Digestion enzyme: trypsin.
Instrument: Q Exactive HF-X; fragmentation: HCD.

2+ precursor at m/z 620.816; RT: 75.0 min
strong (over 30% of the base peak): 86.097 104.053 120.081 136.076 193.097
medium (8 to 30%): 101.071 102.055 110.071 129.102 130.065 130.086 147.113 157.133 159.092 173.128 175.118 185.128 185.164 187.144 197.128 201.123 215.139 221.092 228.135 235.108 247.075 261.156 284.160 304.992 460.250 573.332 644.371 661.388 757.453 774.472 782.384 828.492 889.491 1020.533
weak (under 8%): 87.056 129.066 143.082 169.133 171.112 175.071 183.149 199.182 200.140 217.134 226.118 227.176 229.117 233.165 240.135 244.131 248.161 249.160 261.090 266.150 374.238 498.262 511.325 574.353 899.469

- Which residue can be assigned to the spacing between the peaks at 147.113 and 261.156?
  Spacing 114.043 -> asparagine (N), residue mass 114.043.

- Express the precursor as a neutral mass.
  First m/z − 1.00728, then × 2: 1239.617 Da.

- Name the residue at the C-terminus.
  K, that is, lysine.

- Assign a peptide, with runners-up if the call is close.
  GYMDLSSLINK
Probability correct: 0.99

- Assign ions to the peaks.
  - 86.097: immonium L/I
- 136.076: immonium Y
- 193.097: a2
- 104.053: immonium M
- 129.102: y1-H2O
- 147.113: y1
- 221.092: b2
- 261.156: y2
- 889.491: y8
- 661.388: y6
- 757.453: y7-NH3
- 201.123: int(LS)
- 130.086: y1-NH3
- 1020.533: y9
- 173.128: int(LS-CO)
- 247.075: int(MD)
- 228.135: int(IN)
- 774.472: y7
- 374.238: y3
- 574.353: y5
- 227.176: int(LI)
- 200.140: int(IN-CO)
- 229.117: int(DL)
- 87.056: immonium N
- 199.182: int(LI-CO)
- 244.131: y2-NH3
- 175.071: int(SS)

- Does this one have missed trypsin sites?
  The peptide contains none.

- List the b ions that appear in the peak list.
  b2.

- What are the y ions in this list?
  y1, y2, y3, y5, y6, y7, y8 and y9.